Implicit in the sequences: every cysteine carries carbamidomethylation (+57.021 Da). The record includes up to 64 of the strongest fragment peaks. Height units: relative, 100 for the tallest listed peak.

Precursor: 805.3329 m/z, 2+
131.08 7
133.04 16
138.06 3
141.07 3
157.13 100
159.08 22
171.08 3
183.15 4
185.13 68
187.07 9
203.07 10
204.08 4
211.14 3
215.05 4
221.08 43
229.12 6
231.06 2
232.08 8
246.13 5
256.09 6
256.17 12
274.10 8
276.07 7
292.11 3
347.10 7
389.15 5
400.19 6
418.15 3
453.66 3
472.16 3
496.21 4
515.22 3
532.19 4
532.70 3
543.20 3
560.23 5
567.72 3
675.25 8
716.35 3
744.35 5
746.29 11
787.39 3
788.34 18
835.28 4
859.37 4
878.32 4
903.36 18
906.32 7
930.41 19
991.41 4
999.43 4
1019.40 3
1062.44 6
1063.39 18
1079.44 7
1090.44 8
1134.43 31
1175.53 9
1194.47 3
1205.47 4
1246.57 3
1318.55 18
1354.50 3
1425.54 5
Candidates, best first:
1. ALACDGRADCLDASD (confident, 98%)
Mods: only the fixed ones
Calculated monoisotopic mass: 1608.6508 Da
Error: +0.3 ppm
Intensity explained: 65%
Protein: Low-density lipoprotein receptor-related protein 2 (Lrp2, A2ARV4)
Location: 3816-3830
Residues the ladder does not order: A1-L2, G6-R7, A8-D9, L11-D12, S14-D15
Peak identities:
131.08 → internal AS-CO
133.04 → imm C(cam)
141.07 → internal AS-H2O
157.13 → a2
159.08 → internal AS
185.13 → b2
187.07 → internal AD
203.07 → y2-H2O
204.08 → internal AC-CO
221.08 → y2
229.12 → internal LD
232.08 → internal AC
256.17 → b3
274.10 → y3-H2O
276.07 → internal CD
292.11 → y3
347.10 → internal ACD
400.19 → internal DGRA
716.35 → a7
744.35 → b7
930.41 → b9
1062.44 → a10
1079.44 → y10
1090.44 → b10
1194.47 → y11
1318.55 → b12
1354.50 → y12
1425.54 → y13

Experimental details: Organism(s): Mus musculus. Sample conditions: material: kidney. Proteins were digested with trypsin. The instrument used was LTQ Orbitrap Velos.